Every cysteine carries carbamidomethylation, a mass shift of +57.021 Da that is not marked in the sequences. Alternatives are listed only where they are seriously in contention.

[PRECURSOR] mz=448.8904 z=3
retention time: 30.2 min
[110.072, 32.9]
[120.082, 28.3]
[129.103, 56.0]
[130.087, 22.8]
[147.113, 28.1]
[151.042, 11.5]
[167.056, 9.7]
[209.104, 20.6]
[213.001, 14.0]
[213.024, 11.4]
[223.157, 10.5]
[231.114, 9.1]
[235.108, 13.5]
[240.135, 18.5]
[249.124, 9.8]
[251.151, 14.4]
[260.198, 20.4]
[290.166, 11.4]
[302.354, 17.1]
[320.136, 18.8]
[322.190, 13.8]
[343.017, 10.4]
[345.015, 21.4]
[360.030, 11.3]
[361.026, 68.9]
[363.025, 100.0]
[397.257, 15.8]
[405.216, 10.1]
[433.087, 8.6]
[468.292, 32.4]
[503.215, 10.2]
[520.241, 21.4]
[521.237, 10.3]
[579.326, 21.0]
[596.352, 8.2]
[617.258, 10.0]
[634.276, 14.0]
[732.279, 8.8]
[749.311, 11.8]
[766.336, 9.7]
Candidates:
#1 KEFDNDQAHIK (confident)
Modifications: none
Formula: C58H89N17O20
Matched intensity: 54%
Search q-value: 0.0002
Protein: Cysteine desulfurase, mitochondrial (NFS1, P25374)
Location: 354-364
Taxon: Saccharomyces cerevisiae
Neutral mass: 1343.649 Da
Annotation: 129.103 [y1-H2O], 110.072 [immonium H], 468.292 [y4], 120.082 [immonium F], 147.113 [y1], 130.087 [y1-NH3], 520.241 [b4], 579.326 [y5-NH3], 209.104 [int AH], 260.198 [y2], 240.135 [b2-H2O], 397.257 [y3], 251.151 [int HI], 322.190 [int AHI], 749.311 [b6], 290.166 [y5-NH3 2+], 223.157 [int HI-CO], 503.215 [b4-NH3], 405.216 [b3], 617.258 [b5-NH3], 732.279 [b6-NH3], 596.352 [y5]

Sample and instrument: Sample: Saccharomyces cerevisiae. Recorded for this sample: material: isolated mitochondria; extract: digitonin-solubilised protein complexes, blue native gel slice; fraction: gel slice 113. Digestion: trypsin. Source instrument: Orbitrap Exploris 480.